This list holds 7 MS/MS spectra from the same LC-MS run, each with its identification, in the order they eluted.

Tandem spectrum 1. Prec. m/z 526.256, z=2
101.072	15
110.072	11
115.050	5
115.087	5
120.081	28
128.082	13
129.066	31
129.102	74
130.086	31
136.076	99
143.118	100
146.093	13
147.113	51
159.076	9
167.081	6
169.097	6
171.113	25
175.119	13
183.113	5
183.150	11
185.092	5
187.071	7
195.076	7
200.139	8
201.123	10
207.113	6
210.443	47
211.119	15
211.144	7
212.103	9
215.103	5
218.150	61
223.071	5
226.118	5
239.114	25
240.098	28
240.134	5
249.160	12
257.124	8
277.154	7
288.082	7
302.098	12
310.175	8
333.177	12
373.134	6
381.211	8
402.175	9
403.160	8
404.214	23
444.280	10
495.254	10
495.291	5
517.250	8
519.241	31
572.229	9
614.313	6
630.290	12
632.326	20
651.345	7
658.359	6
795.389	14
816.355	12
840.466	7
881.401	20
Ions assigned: 136.076 imm(Y); 129.102 y1-18; 218.150 y2; 147.113 y1; 519.241 y5; 130.086 y1-17; 240.098 b2-17; 239.114 b2-18; 404.214 y4; 632.326 y6; 101.072 a1; 795.389 y7; 816.355 b7-18; 249.160 internal YL-28; 302.098 internal DAD; 333.177 y3; 630.290 b5-18; 201.123 y2-17; 159.076 internal DA-28; 402.175 b3-18; 200.139 y2-18; 517.250 p-18^2+; 257.124 b2; 403.160 b3-17; 277.154 internal YL; 187.071 internal DA; 373.134 internal DADA; 614.313 y6-18
Best hit: QQYLDADAK (confidence 0.99)
Bonds covered: 7 of 8

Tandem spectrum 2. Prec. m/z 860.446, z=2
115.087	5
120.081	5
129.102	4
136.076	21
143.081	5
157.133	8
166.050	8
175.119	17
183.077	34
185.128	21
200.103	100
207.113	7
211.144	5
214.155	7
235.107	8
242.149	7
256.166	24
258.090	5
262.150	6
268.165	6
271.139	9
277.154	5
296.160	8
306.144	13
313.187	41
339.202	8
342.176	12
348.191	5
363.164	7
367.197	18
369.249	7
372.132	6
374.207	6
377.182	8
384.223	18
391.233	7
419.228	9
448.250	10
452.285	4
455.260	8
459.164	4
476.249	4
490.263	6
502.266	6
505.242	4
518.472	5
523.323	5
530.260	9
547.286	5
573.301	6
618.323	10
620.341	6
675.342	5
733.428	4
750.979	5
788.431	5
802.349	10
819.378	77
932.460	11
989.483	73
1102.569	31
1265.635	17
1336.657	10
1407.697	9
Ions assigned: 200.103 b2; 819.378 y7; 989.483 y9; 313.187 b3; 183.077 b2-17; 1102.569 y10; 256.166 internal IAA; 136.076 imm(Y); 185.128 internal IA; 384.223 b4; 367.197 b4-17; 175.119 y1; 1265.635 y11; 306.144 internal AAY; 932.460 y8; 448.250 y4; 618.323 b6; 802.349 y7-17; 1336.657 y12; 1407.697 y13; 419.228 internal IAAY; 296.160 b3-17; 455.260 b5; 235.107 internal AY; 157.133 internal IA-28; 207.113 internal AY-28; 242.149 internal QI; 214.155 internal QI-28; 372.132 internal PC[+57.0215]N; 268.165 internal GLP; 262.150 y2; 211.144 internal LP; 115.087 internal AA-28; 348.191 internal AYL; 788.431 b8; 277.154 internal YL; 258.090 internal PC[+57.0215]; 143.081 internal AA; 459.164 internal PC[+57.0215]NS
Best hit: AQIAAYLGLPC[+57.0215]NSVSR (confidence 0.99)
Bonds covered: 11 of 15

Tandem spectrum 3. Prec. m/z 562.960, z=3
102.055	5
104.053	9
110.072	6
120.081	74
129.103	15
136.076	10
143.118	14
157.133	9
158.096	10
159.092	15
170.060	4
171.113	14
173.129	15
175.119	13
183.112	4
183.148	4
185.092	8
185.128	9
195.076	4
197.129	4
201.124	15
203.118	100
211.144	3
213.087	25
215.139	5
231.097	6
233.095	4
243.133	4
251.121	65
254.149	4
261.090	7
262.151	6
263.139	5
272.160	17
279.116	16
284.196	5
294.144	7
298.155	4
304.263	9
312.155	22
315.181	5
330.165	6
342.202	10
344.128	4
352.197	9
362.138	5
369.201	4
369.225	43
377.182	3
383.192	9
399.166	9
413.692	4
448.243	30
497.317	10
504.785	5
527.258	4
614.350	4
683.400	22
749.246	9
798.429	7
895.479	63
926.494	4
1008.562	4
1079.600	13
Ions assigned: 120.081 imm(F); 251.121 a2; 895.479 y7; 369.225 y3; 448.243 y7^2+; 213.087 internal PD; 683.400 y5; 312.155 internal ETV-18; 272.160 internal TVA; 279.116 b2; 201.124 internal TV; 173.129 internal TV-28; 159.092 imm(W); 171.113 internal VA; 143.118 internal VA-28; 175.119 y1; 1079.600 y9; 342.202 y5^2+; 497.317 y4; 352.197 y3-17; 104.053 imm(M); 157.133 internal AL-28; 399.166 internal PDW; 185.128 internal AL; 185.092 internal PD-28; 261.090 internal ME; 798.429 y6; 330.165 internal ETV; 231.097 internal ET; 315.181 internal WK; 362.138 internal MET; 102.055 imm(E); 284.196 internal VAL; 504.785 y8^2+; 527.258 internal PDWK; 1008.562 y8; 344.128 internal MET-18; 254.149 internal TVA-18; 233.095 internal ME-28; 183.112 internal TV-18; 183.148 internal LP-28; 211.144 internal LP
Best hit: FMETVALPDWKPPR (confidence 0.99)
Bonds covered: 9 of 13

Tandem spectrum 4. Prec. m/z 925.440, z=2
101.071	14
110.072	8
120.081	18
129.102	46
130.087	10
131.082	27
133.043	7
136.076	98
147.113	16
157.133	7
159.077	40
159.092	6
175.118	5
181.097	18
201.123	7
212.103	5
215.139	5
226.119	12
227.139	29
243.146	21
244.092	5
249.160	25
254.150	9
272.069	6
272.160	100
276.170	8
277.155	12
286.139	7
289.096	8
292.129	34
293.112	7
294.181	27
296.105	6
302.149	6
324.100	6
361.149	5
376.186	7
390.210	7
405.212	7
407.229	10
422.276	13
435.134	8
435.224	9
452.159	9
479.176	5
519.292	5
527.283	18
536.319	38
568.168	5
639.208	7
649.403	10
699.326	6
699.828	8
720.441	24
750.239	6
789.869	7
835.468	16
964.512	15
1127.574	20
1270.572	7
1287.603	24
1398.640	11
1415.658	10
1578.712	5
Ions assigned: 272.160 b3; 136.076 imm(Y); 129.102 y1-18; 159.077 b2; 536.319 y4; 292.129 internal YQ; 294.181 y2; 131.082 a2; 1287.603 y10; 720.441 y6; 243.146 internal NK; 1127.574 y9; 120.081 imm(F); 835.468 y7; 147.113 y1; 964.512 y8; 101.071 imm(Q); 422.276 y3; 277.155 y2-17; 1398.640 y11-17; 407.229 a4; 130.087 y1-17; 649.403 y5; 1415.658 y11; 435.224 b4; 452.159 internal YQC[+57.0215]; 254.150 b3-18; 699.828 y11-17^2+; 276.170 y2-18; 289.096 internal QC[+57.0215]; 789.869 y12^2+; 293.112 internal YE; 1270.572 y10-17; 405.212 internal LYQ; 133.043 imm(C(cam)); 699.326 y11-18^2+; 324.100 internal C[+57.0215]Y; 296.105 internal C[+57.0215]Y-28; 479.176 internal YEDA; 568.168 internal C[+57.0215]YED; 519.292 y4-17
Best hit: SALYQC[+57.0215]YEDAINKFK (confidence 0.99)
Bonds covered: 13 of 14

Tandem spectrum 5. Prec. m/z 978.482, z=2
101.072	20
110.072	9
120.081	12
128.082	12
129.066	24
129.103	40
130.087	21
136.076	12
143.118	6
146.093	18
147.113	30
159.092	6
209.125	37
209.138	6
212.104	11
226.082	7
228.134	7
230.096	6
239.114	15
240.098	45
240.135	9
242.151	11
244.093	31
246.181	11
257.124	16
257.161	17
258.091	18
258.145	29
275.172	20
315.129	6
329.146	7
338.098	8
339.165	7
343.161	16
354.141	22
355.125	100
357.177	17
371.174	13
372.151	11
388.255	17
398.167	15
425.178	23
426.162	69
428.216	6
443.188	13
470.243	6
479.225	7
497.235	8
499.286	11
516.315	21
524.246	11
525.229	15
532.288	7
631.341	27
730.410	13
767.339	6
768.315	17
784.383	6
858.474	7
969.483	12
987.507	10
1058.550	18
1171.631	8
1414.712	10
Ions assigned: 355.125 b3-17; 426.162 b4-17; 240.098 b2-17; 129.103 y1-18; 244.093 internal QD; 147.113 y1; 258.145 y2-17; 631.341 y5; 425.178 b4-18; 354.141 b3-18; 516.315 y4; 130.087 y1-17; 101.072 a1; 275.172 y2; 1058.550 y9; 257.161 y2-18; 357.177 internal NEL; 768.315 b7-17; 388.255 y3; 343.161 internal VNE; 257.124 b2; 525.229 b5-17; 239.114 b2-18; 443.188 b4; 730.410 y6; 372.151 b3; 242.151 internal QL; 499.286 y4-17; 524.246 b5-18; 987.507 y8; 1414.712 y12; 1171.631 y10; 858.474 y7; 329.146 internal AEQ; 228.134 internal QV; 339.165 internal NEL-18; 428.216 internal NELA; 315.129 internal QDA; 767.339 b7-18
Best hit: QQDAVNELAEQVDQLQK (confidence 0.90)
Bonds covered: 14 of 16

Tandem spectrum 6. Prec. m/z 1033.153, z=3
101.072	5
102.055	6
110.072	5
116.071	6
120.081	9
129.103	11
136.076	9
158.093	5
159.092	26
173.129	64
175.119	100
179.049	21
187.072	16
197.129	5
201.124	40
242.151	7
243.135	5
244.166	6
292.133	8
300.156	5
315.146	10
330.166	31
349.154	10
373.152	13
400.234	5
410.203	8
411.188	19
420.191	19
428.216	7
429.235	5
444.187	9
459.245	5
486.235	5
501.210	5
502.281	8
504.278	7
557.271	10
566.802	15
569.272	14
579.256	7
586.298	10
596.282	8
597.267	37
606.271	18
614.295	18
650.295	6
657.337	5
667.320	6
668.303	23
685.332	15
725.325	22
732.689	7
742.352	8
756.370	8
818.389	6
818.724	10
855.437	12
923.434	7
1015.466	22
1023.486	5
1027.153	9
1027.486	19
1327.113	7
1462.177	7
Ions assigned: 175.119 y1; 173.129 a2; 201.124 b2; 330.166 b3; 1027.486 y16^2+; 566.802 y9^2+; 1027.153 p-18^3+; 136.076 imm(Y); 502.281 y8^2+; 756.370 y12^2+; 1462.177 b25^2+; 923.434 y23^3+; 504.278 y4; 102.055 imm(E); 429.235 b4; 158.093 y1-17; 101.072 imm(Q)
Best hit: SLEVSEQEAAQREESYEETIRELTDR (confidence 0.90)
Bonds covered: 9 of 25

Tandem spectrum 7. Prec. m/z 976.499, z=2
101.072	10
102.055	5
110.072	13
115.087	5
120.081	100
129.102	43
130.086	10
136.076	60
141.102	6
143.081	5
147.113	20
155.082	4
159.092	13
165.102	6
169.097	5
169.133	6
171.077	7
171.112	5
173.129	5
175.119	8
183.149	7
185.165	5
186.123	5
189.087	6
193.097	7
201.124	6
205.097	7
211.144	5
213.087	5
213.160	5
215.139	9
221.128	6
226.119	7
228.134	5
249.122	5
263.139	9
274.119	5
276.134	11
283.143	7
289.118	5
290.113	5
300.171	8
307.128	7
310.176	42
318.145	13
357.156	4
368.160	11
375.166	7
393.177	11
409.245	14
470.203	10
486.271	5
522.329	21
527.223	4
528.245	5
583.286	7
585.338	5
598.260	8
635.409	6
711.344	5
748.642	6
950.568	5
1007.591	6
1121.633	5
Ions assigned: 120.081 imm(F); 136.076 imm(Y); 129.102 y1-18; 310.176 y2; 522.329 y4; 147.113 y1; 409.245 y3; 318.145 b3-18; 368.160 internal FGY; 393.177 b4; 276.134 internal FQ; 130.086 y1-17; 101.072 imm(Q); 263.139 internal VY; 171.077 b2-18; 375.166 b4-18; 205.097 internal FG; 1007.591 y9; 635.409 y5; 189.087 b2; 221.128 internal TF-28; 213.160 internal LV; 185.165 internal LV-28; 249.122 internal TF; 1121.633 y10; 950.568 y8; 155.082 internal GP
Best hit: STFGYFQNGPFAILVYK (confidence 0.99)
Bonds covered: 10 of 16

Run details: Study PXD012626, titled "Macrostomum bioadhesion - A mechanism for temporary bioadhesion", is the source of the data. Sample origin: Macrostomum lignano. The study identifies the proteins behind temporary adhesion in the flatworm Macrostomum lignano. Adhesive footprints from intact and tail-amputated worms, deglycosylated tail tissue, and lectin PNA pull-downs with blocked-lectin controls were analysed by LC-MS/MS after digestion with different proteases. Conditions of this sample: strain: DV1. Protein cleavage by trypsin. The instrument in this experiment was Q Exactive; ions were fragmented by HCD.